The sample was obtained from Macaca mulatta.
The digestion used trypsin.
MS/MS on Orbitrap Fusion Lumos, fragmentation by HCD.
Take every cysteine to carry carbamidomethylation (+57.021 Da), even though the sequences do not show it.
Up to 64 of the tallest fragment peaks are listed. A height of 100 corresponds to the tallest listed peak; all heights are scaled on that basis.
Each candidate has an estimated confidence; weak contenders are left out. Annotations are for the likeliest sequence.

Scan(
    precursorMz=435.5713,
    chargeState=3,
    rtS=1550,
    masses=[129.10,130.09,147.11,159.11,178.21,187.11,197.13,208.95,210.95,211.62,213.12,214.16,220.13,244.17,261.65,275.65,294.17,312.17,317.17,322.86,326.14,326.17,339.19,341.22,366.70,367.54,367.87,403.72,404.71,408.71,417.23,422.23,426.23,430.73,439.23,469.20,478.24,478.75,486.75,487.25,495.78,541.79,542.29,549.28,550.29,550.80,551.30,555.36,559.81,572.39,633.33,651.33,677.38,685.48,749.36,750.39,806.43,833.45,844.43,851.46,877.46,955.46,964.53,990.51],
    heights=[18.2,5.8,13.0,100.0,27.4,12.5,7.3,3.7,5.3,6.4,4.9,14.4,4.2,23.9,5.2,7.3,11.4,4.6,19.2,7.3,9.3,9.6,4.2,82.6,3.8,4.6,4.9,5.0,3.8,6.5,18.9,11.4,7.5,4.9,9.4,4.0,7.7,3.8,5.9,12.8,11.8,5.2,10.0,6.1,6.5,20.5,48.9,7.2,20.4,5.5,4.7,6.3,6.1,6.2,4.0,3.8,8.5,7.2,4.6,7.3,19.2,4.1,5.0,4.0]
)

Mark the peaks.
y1-H2O = 129.10; y1-NH3 = 130.09; y1 = 147.11; a2 = 159.11; b2 = 187.11; y5++ = 339.19; int. VQL = 341.22; y6++ = 403.72; y7-NH3++ = 430.73; y7++ = 439.23; y8-NH3++ = 487.25; y8++ = 495.78; y4 = 549.28; y9-H2O++ = 550.80; y9-NH3++ = 551.30; y9++ = 559.81; y5 = 677.38; y6 = 806.43; y7 = 877.46

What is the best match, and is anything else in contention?
SVQLAEKRMDK
Confidence: confident, 99%

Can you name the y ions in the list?
y1, y4, y5, y6, y7, y8 and y9.

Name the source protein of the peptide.
Complement C3 (C3, H9EXI6), residues 672 to 682 (shared; other genes: 1).